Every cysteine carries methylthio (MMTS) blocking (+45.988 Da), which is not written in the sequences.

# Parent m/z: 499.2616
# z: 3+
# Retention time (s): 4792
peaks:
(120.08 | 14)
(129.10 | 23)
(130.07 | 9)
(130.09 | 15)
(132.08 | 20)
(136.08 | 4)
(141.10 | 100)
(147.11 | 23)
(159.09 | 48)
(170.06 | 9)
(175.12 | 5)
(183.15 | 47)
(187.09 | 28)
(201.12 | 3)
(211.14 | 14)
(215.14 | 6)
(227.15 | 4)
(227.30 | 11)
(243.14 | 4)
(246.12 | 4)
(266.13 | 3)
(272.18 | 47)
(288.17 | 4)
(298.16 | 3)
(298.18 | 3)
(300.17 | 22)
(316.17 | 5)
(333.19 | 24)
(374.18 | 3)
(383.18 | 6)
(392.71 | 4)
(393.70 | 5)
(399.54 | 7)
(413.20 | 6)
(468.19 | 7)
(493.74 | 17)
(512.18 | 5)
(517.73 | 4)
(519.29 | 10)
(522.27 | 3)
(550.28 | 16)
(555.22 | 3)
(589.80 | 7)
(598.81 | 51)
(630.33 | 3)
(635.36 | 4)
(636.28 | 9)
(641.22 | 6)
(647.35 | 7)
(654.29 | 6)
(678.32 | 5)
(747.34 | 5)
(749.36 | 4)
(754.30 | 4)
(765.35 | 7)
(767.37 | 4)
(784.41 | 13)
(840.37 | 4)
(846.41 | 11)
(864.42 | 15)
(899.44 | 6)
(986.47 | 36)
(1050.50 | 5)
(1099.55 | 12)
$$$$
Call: LWPLSDHQSVWK
Match confidence: 99%
Molecular formula: C71H102N18O18 | Theoretical neutral mass: 1494.7619 Da | Mass error: +0.7 ppm | Backbone bonds with an ion: 9 of 11 | Residues the ladder does not order: L1-W2, S9-V10
What each peak is: y10++ at 598.81 | imm. W at 159.09 | PL-CO internal at 183.15 | a2 at 272.18 | y8 at 986.47 | y2 at 333.19 | y1-H2O at 129.10 | y1 at 147.11 | b2 at 300.17 | y8++ at 493.74 | y9++ at 550.28 | y1-NH3 at 130.09 | PL internal at 211.14 | y6 at 784.41 | y9 at 1099.55 | y4 at 519.29 | y10+++ at 399.54 | y5 at 647.35 | y10-H2O++ at 589.80 | y7 at 899.44 | PLSD internal at 413.20 | PLSDHQ internal at 678.32 | y2-NH3 at 316.17 | y6++ at 392.71 | HQ internal at 266.13 | y5-NH3 at 630.33 | PLS internal at 298.18 | LS internal at 201.12

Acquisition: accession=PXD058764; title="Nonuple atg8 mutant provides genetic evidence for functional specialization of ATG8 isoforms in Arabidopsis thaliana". Species sampled: Arabidopsis thaliana. Recorded for this sample: strain: Col-0; material: seedlings, 7-day-old; extract: streptavidin pull-down of biotinylated proteins, on-bead trypsin digest. Proteins were cut into peptides with trypsin. Fragmentation: HCD; instrument: Orbitrap Exploris 480.